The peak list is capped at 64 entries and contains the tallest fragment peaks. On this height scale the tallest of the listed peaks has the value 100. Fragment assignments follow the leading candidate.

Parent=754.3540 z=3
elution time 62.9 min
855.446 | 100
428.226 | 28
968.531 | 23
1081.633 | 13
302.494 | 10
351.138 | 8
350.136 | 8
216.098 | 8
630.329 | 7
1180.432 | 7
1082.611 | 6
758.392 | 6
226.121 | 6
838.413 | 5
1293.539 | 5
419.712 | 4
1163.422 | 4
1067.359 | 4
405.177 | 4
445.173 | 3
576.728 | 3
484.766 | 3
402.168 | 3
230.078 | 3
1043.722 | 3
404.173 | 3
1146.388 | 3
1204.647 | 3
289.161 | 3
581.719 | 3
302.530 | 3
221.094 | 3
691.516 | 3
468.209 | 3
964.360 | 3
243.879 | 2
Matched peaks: 289.161 y2 +NR, 630.329 y5 +NQV, 758.392 y6 +Q, 855.446 y7 +P, 428.226 y7++, 968.531 y8 +I, 484.766 y8++, 1081.633 y9 +I, 216.098 b2 +NT, 445.173 b4 +ND, 1067.359 b9, 1180.432 b10 +I, 1293.539 b11 +I, 838.413 y7-NH3, 419.712 y7-NH3++, 1163.422 b10-NH3, 226.121 internal PQ, 230.078 internal ND
Peptide matches:
1. NTNDANSC(cys)QIIIPQNQVNR [leaning]

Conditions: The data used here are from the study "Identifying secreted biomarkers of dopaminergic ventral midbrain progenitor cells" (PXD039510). Sample: Homo sapiens. Sample conditions: method: label-free LC-MS/MS, Q Exactive HF-X. Digestion: trypsin. Precursor fragmentation: HCD.